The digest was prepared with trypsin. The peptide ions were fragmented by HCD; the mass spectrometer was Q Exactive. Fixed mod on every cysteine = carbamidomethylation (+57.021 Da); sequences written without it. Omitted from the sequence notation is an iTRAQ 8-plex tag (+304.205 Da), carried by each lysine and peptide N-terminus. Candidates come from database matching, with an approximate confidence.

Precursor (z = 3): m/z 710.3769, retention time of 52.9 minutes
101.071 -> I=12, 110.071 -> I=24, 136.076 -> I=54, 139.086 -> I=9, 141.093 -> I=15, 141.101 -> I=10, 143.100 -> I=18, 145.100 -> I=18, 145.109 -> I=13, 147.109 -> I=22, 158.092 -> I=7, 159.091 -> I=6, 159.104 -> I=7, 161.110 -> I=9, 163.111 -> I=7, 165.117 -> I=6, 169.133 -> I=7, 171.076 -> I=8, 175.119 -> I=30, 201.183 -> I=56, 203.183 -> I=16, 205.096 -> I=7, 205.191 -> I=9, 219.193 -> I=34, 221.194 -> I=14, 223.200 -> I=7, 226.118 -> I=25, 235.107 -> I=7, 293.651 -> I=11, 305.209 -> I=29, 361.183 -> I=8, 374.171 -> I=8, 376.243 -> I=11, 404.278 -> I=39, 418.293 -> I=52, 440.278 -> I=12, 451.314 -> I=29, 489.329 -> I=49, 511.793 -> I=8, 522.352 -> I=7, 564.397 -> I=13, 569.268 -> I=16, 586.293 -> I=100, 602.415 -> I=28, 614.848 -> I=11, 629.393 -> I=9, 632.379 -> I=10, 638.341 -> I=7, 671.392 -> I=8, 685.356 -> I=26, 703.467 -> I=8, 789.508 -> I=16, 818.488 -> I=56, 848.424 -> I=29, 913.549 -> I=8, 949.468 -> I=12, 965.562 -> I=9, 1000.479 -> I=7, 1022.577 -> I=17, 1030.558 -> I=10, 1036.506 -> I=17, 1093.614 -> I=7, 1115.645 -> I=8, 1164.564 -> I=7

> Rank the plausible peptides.
IALTDFGASTYVPQGER [almost certain, 99%]

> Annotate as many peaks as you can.
586.293 (y5), 818.488 (b5), 136.076 (imm. Y), 418.293 (b1), 489.329 (b2), 175.119 (y1), 848.424 (y7), 602.415 (b3), 685.356 (y6), 226.118 (PQ internal), 1022.577 (b7), 1036.506 (y9), 569.268 (y5-NH3), 949.468 (y8), 101.071 (imm. Q), 293.651 (y5²⁺), 965.562 (b6), 361.183 (y3), 703.467 (b4), 158.092 (y1-NH3), 205.096 (FG internal), 1093.614 (b8), 1164.564 (y11)